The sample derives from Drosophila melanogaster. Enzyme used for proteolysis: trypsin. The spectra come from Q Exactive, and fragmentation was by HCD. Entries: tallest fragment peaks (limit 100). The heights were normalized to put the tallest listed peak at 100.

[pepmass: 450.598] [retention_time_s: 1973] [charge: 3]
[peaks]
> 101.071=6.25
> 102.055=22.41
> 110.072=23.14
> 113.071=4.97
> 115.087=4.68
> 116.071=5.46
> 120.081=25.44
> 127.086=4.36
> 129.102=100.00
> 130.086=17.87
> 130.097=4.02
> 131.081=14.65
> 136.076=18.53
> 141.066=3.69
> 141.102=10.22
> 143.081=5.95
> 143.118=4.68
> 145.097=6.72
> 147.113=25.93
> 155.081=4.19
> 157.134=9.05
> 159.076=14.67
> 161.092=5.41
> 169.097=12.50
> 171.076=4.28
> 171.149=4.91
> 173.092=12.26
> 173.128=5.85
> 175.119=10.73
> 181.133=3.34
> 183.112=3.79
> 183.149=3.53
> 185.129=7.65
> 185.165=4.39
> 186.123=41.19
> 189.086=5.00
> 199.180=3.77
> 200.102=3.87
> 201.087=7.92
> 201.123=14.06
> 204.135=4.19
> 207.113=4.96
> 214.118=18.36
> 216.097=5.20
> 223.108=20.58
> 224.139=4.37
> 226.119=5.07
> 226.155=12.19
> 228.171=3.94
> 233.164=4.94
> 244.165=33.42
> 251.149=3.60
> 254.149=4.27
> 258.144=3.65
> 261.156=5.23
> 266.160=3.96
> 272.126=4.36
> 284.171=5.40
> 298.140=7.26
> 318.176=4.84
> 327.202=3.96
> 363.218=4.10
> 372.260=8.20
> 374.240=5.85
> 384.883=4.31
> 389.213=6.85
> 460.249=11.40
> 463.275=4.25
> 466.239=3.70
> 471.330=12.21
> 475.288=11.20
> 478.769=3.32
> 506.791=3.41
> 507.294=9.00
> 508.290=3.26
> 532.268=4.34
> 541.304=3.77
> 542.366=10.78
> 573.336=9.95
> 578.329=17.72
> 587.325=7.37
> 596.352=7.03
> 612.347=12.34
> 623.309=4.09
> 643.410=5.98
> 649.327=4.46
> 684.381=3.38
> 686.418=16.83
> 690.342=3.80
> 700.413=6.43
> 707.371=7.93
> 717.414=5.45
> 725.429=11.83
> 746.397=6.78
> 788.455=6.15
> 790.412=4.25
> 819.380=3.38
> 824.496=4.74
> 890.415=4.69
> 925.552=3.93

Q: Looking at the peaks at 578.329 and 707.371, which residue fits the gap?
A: gap=129.042; residue=glutamate (E); residue mass=129.043

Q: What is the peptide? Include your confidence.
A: [-17.0265]-QGLKPAETAVKPK
Posterior probability: 99%

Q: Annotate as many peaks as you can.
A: imm(Q) = 101.071 | imm(E) = 102.055 | y1-H2O = 129.102 | y1-NH3 = 130.086 | a2 = 141.066 | y1 = 147.113 | y2-H2O = 226.155 | y2 = 244.165 | b5++ = 254.149 | y3 = 372.260 | y4 = 471.330 | b5 = 507.294 | y5 = 542.366 | b6 = 578.329 | y6 = 643.410 | b7-NH3 = 690.342 | b7 = 707.371 | b8-H2O = 790.412

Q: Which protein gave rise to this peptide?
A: rRNA-processing protein UTP23 homolog (Dmel\CG17652, Q9VQ40), residues 178 to 190; the same sequence is also encoded elsewhere (other genes: 1).